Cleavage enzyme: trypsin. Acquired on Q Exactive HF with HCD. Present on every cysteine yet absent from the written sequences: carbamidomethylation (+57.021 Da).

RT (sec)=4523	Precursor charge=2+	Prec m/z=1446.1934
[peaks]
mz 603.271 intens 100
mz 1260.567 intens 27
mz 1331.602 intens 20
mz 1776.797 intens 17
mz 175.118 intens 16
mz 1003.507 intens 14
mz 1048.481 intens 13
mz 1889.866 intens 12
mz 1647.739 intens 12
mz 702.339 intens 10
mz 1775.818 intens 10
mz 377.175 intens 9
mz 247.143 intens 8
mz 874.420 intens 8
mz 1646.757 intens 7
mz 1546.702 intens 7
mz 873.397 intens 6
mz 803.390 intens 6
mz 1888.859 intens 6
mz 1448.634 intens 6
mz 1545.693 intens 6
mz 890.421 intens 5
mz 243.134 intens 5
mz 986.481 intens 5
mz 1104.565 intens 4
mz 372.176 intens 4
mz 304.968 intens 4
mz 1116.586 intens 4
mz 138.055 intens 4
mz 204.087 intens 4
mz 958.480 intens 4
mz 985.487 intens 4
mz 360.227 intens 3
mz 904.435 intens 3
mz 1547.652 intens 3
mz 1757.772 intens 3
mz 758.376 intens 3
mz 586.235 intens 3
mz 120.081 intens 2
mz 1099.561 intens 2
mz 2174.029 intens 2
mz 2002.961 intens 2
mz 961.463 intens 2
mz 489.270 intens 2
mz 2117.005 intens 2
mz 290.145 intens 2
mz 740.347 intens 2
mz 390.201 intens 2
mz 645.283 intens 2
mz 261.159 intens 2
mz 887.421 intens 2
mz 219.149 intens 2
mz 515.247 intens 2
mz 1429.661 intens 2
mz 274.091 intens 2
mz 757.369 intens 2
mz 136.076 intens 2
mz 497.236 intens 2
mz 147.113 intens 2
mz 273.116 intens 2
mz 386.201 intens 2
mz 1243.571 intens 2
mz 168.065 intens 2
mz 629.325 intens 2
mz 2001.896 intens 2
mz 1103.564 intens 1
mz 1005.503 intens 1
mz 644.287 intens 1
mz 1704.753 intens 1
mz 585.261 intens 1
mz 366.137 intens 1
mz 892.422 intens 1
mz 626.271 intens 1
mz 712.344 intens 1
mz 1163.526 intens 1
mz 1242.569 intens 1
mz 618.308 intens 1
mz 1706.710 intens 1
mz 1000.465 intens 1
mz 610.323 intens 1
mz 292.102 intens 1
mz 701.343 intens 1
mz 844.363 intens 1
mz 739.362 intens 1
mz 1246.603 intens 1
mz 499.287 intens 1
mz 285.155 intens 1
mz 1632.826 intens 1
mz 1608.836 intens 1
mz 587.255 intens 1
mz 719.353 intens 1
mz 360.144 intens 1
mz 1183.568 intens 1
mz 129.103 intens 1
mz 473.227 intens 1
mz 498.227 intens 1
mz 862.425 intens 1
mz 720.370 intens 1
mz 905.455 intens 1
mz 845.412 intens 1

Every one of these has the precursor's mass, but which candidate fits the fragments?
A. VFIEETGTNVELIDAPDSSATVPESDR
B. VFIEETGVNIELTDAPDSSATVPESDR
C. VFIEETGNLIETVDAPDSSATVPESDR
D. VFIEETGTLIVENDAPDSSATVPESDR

Option C, VFIEETGNLIETVDAPDSSATVPESDR. b and y ion matches: 17 for A, 18 for B, 23 for C and 17 for D.

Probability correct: 99%
Assigned peaks:
mz,ion
175.118,y(1)
290.145,y(2)
377.175,y(3)
603.271,y(5)
702.339,y(6)
803.390,y(7)
874.420,y(8)
961.463,y(9)
1048.481,y(10)
1163.526,y(11)
1260.567,y(12)
1331.602,y(13)
1545.693,y(15)
1646.757,y(16)
1888.859,y(18)
247.143,b(2)
360.227,b(3)
489.270,b(4)
618.308,b(5)
719.353,b(6)
890.421,b(8)
1003.507,b(9)
1116.586,b(10)
273.116,y(2)-NH3
585.261,y(5)-H2O
1242.569,y(12)-H2O
1757.772,y(17)-H2O
701.343,b(6)-H2O
758.376,b(7)-H2O
873.397,b(8)-NH3
985.487,b(9)-H2O
986.481,b(9)-NH3
1099.561,b(10)-NH3
219.149,a(2)
862.425,a(8)
243.134,internal IE
261.159,internal FI
285.155,internal GNL
372.176,internal IEE
386.201,internal TGNL
390.201,internal FIE
120.081,F immonium
1243.571,y(12)-H2O M+1
1546.702,y(15) M+1
1889.866,y(18) M+1